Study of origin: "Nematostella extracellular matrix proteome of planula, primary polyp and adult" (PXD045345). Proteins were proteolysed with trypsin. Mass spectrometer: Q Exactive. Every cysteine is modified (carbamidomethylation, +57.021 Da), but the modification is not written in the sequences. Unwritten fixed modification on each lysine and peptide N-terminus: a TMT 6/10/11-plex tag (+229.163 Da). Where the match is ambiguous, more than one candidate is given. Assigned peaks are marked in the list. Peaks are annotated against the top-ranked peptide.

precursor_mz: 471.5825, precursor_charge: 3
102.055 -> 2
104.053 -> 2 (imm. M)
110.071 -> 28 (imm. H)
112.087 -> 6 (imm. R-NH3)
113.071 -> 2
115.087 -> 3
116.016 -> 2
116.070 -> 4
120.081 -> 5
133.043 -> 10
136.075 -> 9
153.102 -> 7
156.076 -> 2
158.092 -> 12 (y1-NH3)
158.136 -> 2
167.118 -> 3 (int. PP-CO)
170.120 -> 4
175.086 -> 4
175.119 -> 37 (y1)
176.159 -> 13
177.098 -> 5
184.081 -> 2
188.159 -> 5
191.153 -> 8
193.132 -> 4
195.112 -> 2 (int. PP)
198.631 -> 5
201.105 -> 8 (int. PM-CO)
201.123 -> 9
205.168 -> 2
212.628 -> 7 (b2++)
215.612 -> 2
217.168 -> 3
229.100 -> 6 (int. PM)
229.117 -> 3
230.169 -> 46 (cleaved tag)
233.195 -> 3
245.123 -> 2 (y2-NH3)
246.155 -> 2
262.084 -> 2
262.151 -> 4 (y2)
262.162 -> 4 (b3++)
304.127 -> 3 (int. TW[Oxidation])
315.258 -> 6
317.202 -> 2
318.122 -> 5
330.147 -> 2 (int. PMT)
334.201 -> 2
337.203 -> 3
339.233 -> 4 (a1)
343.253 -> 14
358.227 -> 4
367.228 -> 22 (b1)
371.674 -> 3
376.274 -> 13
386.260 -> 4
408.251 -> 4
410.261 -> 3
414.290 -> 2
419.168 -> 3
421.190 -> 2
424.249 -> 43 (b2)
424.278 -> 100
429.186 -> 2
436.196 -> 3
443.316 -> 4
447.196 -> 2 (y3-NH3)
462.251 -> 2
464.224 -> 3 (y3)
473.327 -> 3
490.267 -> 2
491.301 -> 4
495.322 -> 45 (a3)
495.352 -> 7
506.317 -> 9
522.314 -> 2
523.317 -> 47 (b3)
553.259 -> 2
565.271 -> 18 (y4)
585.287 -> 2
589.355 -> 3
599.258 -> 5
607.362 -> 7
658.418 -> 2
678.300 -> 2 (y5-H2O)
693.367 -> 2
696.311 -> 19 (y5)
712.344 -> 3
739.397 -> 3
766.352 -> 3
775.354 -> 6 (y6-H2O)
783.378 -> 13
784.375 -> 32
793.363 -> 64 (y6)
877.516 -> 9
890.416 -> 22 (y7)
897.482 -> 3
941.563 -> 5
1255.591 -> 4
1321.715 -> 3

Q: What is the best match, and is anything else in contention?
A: HGVPPMTW[Oxidation]SR
Confidence: good

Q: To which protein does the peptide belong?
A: SCP domain-containing protein (NEMVEDRAFT_v1g79411, A7RF72), residues 19 to 28.

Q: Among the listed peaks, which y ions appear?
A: y1, y2, y3, y4, y5, y6 and y7.